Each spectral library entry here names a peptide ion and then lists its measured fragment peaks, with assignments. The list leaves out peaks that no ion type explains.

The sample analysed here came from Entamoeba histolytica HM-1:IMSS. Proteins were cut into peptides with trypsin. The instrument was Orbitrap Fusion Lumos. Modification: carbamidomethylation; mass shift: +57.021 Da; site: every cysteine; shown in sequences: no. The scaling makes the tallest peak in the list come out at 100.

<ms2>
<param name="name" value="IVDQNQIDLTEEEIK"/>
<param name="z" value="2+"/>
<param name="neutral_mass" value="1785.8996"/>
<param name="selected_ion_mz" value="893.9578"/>
<Mz>976.482 185.165 1089.566 1331.667 748.372 213.160 861.456 1574.754 244.093 1217.627 518.282 647.324 260.197 486.194 1200.598 328.186 243.109 698.347 570.288 389.239 358.135 681.321 1442.702 1314.648 1557.733 371.229 489.182 958.469 343.161 553.262 259.091 721.362 1199.613 456.247 356.193 1459.723 388.136 471.217 457.205</Mz>
<I>100 84 74 42 42 41 37 33 31 27 21 20 19 19 18 18 17 14 12 12 11 11 9 9 9 9 8 8 8 8 7 7 7 6 5 5 5 5 5</I>
<ann>"y8" "a2" "y9" "y11" "y6" "b2" "y7" "y13" "int(DQ)" "y10" "y4" "y5" "y2" "int(DQNQ)" "y10-17" "b3" "int(QN)" "b6" "b5" "y3" "int(DQN)" "b6-17" "y12-17" "y11-17" "y13-17" "y3-18" "int(TEEE)" "y8-18" "int(VDQ)" "b5-17" "int(EE)" "y12-18^2" "y10-18" "b4" "int(NQI)" "y12" "int(EEE)" "int(NQID)" "int(VDQN)"</ann>
</ms2>
Match probability: 99%

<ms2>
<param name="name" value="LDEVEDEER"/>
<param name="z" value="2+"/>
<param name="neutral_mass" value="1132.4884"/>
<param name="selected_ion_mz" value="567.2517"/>
<Mz>677.273 1020.411 229.118 776.341 905.383 201.123 548.231 358.161 433.204 175.119 245.077 304.162 887.373 659.263 344.145 340.150 1002.408 217.082 330.166 211.108 415.193 158.092 429.234 287.135 457.232</Mz>
<I>100 84 79 70 67 60 41 36 28 27 23 22 19 15 8 5 5 5 5 5 4 4 4 3 2</I>
<ann>"y5" "y8" "b2" "y6" "y7" "a2" "y4" "b3" "y3" "y1" "int(DE)" "y2" "y7-18" "y5-18" "int(DEV)" "b3-18" "y8-18" "int(DE-28)" "a3" "b2-18" "y3-18" "y1-17" "a4" "y2-17" "b4"</ann>
</ms2>
Match probability: 99%

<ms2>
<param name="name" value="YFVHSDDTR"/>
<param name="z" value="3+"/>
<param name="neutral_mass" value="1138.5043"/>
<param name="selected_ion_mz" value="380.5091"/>
<Mz>136.076 276.167 120.081 593.252 365.659 175.119 730.311 455.152 356.654 283.144 237.135 391.194 384.202 415.194 488.728 506.220 158.092 406.188 209.140 217.082 225.098</Mz>
<I>100 38 31 25 24 15 15 9 8 6 6 4 4 4 3 3 3 2 2 2 2</I>
<ann>"Y immonium" "y2" "F immonium" "y5" "y6^2" "y1" "y6" "int(HSDD)" "y6-18^2" "a2" "int(VH)" "y3" "int(FVH)" "y7^2" "y8^2" "y4" "y1-17" "y7-18^2" "int(VH-28)" "int(DT)" "int(HS)"</ann>
</ms2>
Match probability: 99%

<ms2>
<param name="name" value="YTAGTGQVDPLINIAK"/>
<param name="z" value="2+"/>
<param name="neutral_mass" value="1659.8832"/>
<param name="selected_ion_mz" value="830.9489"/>
<Mz>768.497 883.523 247.108 445.277 982.592 1167.673 237.124 218.150 1325.740 265.118 318.145 558.360 1396.778 1268.723 551.355 1110.649 287.135 230.113 438.272 331.234 1093.628 476.214 200.139 186.087 533.234 228.134 173.092 760.362 211.144 893.399 393.177 428.252 661.294 326.172 159.077 1103.540 269.125 751.473 375.167 494.225 875.386 679.304 324.229 622.393 344.157</Mz>
<I>100 56 46 44 42 39 35 23 22 20 19 18 17 12 12 11 11 10 10 10 8 8 7 7 7 6 6 6 6 6 6 6 6 5 5 5 5 4 4 4 4 4 4 4 4</I>
<ann>"y7" "y8" "b2-18" "y4" "y9" "y11" "a2" "y2" "y13" "b2" "b3-18" "y5" "y14" "y12" "int(PLINI)" "y10" "int(TGQ)" "int(TAG)" "int(PLIN)" "y3" "y10-17" "b5-18" "y2-18" "int(GQ)" "b6-18" "int(QV)" "int(TA)" "b8-18" "int(PL)" "b9" "b4" "y4-17" "b7-18" "int(DPL)" "int(GT)" "b11" "int(TGQ-18)" "y7-17" "b4-18" "b5" "b9-18" "b7" "int(PLI)" "int(PLINIA)" "int(GTGQ)"</ann>
</ms2>
Match probability: 99%